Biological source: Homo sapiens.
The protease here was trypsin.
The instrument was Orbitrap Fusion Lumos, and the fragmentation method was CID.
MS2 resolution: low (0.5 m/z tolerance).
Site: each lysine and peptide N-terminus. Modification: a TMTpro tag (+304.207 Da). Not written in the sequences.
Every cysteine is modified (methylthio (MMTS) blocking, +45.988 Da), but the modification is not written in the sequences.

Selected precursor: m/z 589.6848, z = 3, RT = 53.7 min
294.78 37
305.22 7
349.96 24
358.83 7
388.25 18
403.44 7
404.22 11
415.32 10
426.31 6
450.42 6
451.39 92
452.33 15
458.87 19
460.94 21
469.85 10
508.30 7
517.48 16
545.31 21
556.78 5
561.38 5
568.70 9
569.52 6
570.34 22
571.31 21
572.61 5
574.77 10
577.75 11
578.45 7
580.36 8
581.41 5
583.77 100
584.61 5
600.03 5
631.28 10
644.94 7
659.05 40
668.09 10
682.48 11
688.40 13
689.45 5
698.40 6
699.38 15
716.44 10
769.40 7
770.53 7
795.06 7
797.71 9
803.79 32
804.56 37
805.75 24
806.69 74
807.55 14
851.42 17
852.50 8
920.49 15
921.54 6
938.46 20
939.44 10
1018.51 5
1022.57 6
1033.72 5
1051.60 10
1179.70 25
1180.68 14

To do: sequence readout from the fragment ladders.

From precursor m/z 589.6848 and charge 3+, the neutral mass comes to 1766.033 Da.

The b series is read from the N-terminus and starts from a proton (1.007):
b1 404.22: +403.21 = V with the terminal +304.21
b3 631.28: +227.06 = a gap that could be A + R, or L/I + N, or Q + V
b4 688.40: +57.12 = G
b5 851.42: +163.02 = Y
b6 938.46: +87.04 = S
b7 1051.60: +113.14 = L/I
b8 1179.70: +128.10 = Q
Last b -> MH+ - H2O (whole peptide): 569.33 = a gap that could be H + K(+304.21)

These singly charged ions give only part of the sequence: V[gap 227.06]GYSLQ[gap 569.33]. L stands for leucine or isoleucine, which have the same mass.

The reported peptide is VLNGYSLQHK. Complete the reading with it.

LN accounts for the 227.06 gap (calc. 227.127).
HK(tmtpro) accounts for the 569.33 gap (calc. 569.361).
Calculated mass 1766.034 Da; observed 1766.033 Da.

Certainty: 99%
Annotation:
y1	451.39
y2²⁺	294.78
y3	716.44
y3²⁺	358.83
y4²⁺	415.32
y5²⁺	458.87
y7²⁺	568.70
y9²⁺	682.48
b1	404.22
b3	631.28
b4	688.40
b5	851.42
b5²⁺	426.31
b6	938.46
b6²⁺	469.85
b7	1051.60
b8	1179.70
b9²⁺	659.05
y2-H2O	570.34
y3-H2O	698.40
y3-NH3	699.38
b6-H2O	920.49
b6-H2O²⁺	460.94
b2 or b7-H2O²⁺	517.48
precursor-H2O³⁺	583.77
y1+i	452.33
b4+i	689.45
b5+i	852.50
b6+i	939.44
b8+i	1180.68